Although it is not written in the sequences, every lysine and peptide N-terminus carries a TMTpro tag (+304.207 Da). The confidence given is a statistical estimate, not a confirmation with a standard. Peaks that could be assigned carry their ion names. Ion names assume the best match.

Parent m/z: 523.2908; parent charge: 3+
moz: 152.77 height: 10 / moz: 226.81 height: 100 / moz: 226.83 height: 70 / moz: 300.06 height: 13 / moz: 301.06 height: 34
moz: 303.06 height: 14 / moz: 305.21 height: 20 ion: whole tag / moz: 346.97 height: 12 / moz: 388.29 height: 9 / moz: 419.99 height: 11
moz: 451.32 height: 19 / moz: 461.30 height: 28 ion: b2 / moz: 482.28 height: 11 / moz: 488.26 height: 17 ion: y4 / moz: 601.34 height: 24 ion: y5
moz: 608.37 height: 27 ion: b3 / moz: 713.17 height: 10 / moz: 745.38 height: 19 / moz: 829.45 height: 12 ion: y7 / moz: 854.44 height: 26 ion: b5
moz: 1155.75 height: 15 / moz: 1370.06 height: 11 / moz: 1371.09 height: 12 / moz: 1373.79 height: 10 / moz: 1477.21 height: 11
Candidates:
1. VGFMDILNQAR | very high, 99%
Molecular formula: C63[13C]7H115N17[15N]2O19S
Calculated mass: 1566.8513 Da
Bonds covered: 6 of 10
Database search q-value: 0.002
Stretches of unproven order: V1-G2, N8-R11

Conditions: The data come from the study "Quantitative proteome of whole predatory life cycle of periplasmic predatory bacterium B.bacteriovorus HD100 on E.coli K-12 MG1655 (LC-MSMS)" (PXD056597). The sample derives from Bdellovibrio bacteriovorus HD100. Recorded for this sample: strain: HD100 and K-12 MG1655; material: cell pellet; genotype: wild type; medium: Ca/HEPES buffer. The proteins had been digested by trypsin. The spectra were recorded on Orbitrap Fusion Lumos.